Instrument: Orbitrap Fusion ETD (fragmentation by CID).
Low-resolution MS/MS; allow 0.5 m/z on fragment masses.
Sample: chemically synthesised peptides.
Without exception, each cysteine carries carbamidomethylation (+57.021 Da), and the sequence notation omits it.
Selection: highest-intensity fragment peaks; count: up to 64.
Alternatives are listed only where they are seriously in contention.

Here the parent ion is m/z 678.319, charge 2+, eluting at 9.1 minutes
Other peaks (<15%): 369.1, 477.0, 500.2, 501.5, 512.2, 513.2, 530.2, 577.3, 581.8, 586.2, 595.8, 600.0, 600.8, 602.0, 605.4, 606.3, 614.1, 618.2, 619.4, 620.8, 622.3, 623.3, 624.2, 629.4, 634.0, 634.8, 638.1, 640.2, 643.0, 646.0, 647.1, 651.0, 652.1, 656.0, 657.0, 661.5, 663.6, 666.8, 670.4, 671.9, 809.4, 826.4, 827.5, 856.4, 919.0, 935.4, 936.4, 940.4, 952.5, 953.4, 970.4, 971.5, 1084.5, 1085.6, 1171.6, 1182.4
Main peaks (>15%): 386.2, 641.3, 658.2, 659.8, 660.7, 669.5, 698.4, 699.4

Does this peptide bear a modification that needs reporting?
Negative.

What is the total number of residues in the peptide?
13 residues.

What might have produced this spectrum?
SPSGSNQPTNPNR
Reliability: 99%

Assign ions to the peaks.
698.4 = y6 | 669.5 = precursor-H2O^2+ | 386.2 = y3 | 658.2 = b7 | 699.4 = y6 13C | 641.3 = b7-NH3 | 500.2 = y4 | 640.2 = b7-H2O | 970.4 = b10 | 826.4 = y7 | 953.4 = b10-NH3 | 940.4 = y8 | 634.8 = y12^2+ | 1084.5 = y10 | 1171.6 = y11 | 586.2 = y11^2+ | 512.2 = b6-H2O | 856.4 = b9 | 1085.6 = y10 13C | 530.2 = b6 | 827.5 = y7 13C | 809.4 = y7-NH3 | 971.5 = b10 13C

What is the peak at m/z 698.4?
The peak at m/z 698.4 comes from y6, that is, the last 6 residues (PTNPNR), charge 1+.

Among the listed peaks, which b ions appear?
b6, b7, b9 and b10.